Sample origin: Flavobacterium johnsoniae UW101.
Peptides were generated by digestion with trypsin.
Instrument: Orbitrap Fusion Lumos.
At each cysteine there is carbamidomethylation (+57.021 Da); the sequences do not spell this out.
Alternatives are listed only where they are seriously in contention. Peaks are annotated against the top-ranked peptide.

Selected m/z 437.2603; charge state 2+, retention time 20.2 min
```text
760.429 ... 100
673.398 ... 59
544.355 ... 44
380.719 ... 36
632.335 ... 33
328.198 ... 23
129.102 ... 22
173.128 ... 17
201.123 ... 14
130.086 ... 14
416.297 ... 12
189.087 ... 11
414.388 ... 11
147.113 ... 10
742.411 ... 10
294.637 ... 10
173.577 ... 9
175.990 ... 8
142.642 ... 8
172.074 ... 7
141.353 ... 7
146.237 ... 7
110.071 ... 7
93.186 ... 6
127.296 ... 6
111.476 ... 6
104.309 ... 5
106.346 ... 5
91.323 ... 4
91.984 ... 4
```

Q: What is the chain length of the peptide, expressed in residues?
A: Number of residues: 7.

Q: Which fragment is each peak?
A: y6 (760.429); y5 (673.398); y4 (544.355); y6^2+ (380.719); y5-H2O^2+ (328.198); y1-H2O (129.102); a2 (173.128); b2 (201.123); y1-NH3 (130.086); y3 (416.297); y1 (147.113)

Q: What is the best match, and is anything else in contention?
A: LSEQLRK
P(correct): 0.99

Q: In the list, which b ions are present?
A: b2.

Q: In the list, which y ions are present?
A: y1, y3, y4, y5 and y6.